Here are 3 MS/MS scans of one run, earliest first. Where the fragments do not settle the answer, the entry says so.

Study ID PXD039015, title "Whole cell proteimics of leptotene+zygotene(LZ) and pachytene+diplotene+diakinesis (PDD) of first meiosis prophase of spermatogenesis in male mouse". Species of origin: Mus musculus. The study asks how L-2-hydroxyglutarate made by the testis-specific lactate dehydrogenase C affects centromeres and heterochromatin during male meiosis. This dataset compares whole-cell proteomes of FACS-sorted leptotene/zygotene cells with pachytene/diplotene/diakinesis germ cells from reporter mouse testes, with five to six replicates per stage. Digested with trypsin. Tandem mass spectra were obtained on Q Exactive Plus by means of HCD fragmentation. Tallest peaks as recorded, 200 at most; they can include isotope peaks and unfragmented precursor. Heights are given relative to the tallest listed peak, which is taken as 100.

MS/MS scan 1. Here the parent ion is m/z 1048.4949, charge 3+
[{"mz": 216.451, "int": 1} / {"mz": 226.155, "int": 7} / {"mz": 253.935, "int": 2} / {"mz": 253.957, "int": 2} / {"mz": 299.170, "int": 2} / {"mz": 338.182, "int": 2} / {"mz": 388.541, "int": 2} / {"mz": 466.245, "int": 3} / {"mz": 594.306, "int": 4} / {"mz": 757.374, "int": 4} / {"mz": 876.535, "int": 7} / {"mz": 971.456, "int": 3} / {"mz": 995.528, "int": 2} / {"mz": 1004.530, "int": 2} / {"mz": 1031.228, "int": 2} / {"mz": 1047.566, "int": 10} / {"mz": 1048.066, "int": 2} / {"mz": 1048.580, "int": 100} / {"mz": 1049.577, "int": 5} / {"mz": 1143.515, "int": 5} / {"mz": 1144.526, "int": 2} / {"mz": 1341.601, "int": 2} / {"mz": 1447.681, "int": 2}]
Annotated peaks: 338.182 (y2), 466.245 (y3), 594.306 (y4), 757.374 (y5), 971.456 (y7), 1143.515 (y9), 1144.526 (y9 isotope)
Potential peptides:
1. SDPKPGGTTQEVGQLLQDM(+15.99)GDDVYQQYR with an M+2 precursor [low, 55%]

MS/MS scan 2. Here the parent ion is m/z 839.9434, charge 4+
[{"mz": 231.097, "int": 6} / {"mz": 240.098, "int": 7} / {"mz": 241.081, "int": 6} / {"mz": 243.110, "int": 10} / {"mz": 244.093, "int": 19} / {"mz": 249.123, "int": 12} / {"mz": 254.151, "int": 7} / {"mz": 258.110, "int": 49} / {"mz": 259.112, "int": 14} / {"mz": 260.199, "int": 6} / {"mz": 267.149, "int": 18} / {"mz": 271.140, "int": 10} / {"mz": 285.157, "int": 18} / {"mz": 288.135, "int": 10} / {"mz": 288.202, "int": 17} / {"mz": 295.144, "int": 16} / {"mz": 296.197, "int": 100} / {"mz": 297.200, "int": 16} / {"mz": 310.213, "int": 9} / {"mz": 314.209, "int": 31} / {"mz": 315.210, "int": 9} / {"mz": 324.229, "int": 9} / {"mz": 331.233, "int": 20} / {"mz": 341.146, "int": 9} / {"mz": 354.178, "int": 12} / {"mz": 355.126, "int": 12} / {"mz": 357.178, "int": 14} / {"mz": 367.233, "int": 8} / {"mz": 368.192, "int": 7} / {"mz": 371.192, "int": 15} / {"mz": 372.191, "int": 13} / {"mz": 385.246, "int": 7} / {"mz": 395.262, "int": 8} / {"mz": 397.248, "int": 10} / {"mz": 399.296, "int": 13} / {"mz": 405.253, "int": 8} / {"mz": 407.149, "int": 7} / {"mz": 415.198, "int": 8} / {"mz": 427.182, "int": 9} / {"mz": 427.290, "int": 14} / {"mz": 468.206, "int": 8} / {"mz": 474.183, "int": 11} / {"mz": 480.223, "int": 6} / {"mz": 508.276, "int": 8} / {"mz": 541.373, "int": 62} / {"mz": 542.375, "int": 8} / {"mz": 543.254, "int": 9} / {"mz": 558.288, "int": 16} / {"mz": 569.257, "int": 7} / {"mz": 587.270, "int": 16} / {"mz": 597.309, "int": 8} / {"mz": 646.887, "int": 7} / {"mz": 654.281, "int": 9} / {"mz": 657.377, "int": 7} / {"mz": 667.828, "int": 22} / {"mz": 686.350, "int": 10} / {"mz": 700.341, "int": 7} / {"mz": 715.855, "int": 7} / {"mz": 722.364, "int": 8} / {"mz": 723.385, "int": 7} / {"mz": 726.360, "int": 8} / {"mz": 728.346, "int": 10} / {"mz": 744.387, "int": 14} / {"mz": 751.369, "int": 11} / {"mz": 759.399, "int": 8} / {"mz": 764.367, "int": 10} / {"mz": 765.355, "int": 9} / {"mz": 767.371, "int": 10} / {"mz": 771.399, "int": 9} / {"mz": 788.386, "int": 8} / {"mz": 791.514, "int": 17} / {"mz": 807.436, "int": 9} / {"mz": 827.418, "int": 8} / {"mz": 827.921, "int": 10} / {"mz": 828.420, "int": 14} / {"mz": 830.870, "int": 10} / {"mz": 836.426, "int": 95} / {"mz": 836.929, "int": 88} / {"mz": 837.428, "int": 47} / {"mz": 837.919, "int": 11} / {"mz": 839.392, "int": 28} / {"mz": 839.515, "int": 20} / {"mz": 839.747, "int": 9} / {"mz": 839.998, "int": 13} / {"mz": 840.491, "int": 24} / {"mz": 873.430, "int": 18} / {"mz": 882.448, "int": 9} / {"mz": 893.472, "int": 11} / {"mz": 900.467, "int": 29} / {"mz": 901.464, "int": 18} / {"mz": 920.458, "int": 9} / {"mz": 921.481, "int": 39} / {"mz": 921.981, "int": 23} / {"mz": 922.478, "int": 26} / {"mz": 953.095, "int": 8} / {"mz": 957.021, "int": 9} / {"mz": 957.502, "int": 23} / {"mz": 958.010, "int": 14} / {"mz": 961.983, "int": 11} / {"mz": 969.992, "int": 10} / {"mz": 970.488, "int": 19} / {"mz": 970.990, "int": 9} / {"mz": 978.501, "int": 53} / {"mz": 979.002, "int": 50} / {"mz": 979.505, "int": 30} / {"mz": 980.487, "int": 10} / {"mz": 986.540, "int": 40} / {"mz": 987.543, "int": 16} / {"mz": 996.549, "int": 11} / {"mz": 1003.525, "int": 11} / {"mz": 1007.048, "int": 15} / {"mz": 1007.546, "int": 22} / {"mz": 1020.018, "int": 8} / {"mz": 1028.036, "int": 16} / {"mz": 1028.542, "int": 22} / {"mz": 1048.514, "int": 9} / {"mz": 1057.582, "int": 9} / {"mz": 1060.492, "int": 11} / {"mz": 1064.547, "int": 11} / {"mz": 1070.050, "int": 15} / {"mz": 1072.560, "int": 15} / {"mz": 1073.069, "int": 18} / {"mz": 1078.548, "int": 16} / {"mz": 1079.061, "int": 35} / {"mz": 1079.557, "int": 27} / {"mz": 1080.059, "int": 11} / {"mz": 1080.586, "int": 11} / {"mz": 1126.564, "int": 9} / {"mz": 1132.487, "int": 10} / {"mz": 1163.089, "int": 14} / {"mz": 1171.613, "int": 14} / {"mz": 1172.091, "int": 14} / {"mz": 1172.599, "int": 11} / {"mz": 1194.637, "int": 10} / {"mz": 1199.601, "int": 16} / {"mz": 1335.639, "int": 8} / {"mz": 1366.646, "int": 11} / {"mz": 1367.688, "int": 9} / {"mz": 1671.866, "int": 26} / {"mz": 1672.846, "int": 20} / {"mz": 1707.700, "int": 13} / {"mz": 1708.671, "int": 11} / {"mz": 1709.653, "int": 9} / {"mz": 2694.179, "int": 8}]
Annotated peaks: 271.140 (int VNG), 285.157 (int NGL), 296.197 (b3-H2O), 297.200 (b3-H2O isotope), 314.209 (b3), 315.210 (b3 isotope), 324.229 (int LPL), 331.233 (y3), 341.146 (int PNE), 357.178 (int QDL), 372.191 (int TVNG), 395.262 (int PLLA), 399.296 (a4), 415.198 (int DLW), 427.290 (b4), 474.183 (int TEQD), 541.373 (y5), 542.375 (y5 isotope), 543.254 (int QDLW), 657.377 (b6), 722.364 (y13-NH3++), 791.514 (y7), 827.418 (y15-H2O++), 827.921 (y15-NH3++), 828.420 (y15-NH3++ isotope), 836.426 (y15++), 836.929 (y15++ isotope), 837.428 (y15++ 2nd isotope), 882.448 (b8-H2O), 900.467 (b8), 901.464 (b8 isotope), 921.481 (y17++), 921.981 (y17++ isotope), 922.478 (y17++ 2nd isotope), 969.992 (y18-NH3++), 970.488 (y18-NH3++ isotope), 970.990 (y18-NH3++ 2nd isotope), 978.501 (y18++), 979.002 (y18++ isotope), 979.505 (y18++ 2nd isotope), 1028.036 (y19++), 1028.542 (y19++ isotope), 1070.050 (y20-NH3++), 1078.548 (y20++), 1080.586 (y10), 1163.089 (y21-NH3++), 1171.613 (y21++), 1194.637 (y11), 1671.866 (y15)
Potential peptides:
1. LSLLTEQDLWTVNGLPNEHNSSDHLPLLAK with an M+2 precursor [high, 90%]

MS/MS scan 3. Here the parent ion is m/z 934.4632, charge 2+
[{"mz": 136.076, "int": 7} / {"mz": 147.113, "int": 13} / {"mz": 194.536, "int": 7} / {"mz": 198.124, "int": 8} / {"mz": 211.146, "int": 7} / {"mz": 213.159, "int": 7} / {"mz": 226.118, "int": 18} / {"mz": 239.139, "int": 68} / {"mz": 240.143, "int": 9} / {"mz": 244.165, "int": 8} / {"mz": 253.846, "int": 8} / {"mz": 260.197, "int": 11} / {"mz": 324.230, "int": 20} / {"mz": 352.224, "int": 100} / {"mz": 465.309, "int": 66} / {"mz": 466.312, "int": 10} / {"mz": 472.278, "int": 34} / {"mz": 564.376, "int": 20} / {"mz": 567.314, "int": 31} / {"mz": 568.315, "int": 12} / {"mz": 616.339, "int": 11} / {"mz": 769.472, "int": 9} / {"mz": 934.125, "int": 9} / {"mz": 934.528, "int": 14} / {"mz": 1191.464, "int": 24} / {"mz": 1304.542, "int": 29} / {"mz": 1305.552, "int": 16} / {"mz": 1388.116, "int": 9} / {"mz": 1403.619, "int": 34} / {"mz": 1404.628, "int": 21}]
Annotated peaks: 147.113 (y1), 211.146 (a2), 213.159 (int IV), 239.139 (b2), 240.143 (b2 isotope), 260.197 (y2), 324.230 (a3), 352.224 (b3), 465.309 (b4), 466.312 (b4 isotope), 472.278 (y4), 564.376 (b5), 1191.464 (y11), 1304.542 (y12), 1305.552 (y12 isotope), 1403.619 (y13), 1404.628 (y13 isotope)
Potential peptides:
1. (+27.99)-LPLIVIDDDDDGSPDLK [high, 85%]